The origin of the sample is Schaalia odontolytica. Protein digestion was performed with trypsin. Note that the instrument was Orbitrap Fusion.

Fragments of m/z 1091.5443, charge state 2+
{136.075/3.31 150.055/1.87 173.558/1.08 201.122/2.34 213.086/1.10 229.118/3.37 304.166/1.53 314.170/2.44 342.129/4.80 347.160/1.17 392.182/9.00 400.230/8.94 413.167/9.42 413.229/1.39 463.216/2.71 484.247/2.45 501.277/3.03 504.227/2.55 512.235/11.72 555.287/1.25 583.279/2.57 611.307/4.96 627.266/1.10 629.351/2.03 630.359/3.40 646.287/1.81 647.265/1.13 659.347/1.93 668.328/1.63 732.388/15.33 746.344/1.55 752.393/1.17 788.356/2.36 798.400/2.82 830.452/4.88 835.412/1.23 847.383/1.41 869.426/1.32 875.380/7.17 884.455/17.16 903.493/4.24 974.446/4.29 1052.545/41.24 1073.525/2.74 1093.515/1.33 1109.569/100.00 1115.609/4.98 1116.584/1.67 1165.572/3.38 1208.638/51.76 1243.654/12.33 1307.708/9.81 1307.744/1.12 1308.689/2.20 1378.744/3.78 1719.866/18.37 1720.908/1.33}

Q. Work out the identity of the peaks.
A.
ion	m/z
y4	400.230
y5	501.277
y7	659.347
y9	884.455
y11	1052.545
y12	1109.569
y12(2+)	555.287
y13	1208.638
y14	1307.708
y15	1378.744
y18	1719.866
b2	229.118
b3	392.182
b4	463.216
b8	875.380
b9	974.446
y5-17	484.247
a2	201.122
a8	847.383
internal-PD	213.086
internal-PDE	342.129
internal-APDE	413.167
internal-PDEAV	512.235
internal-PDEAVV	611.307
Imm-Y	136.075

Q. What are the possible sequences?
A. DIYAPDEAVVGPAPQSATPAGR
How sure: 99%
Competing matches: none in contention

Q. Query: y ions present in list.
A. y4, y5, y7, y9, y11, y12, y13, y14, y15 and y18.

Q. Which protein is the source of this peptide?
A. Phosphoribosylaminoimidazole-succinocarboxamide synthase (purC, A0A0V8RYE4), residues 18 to 39.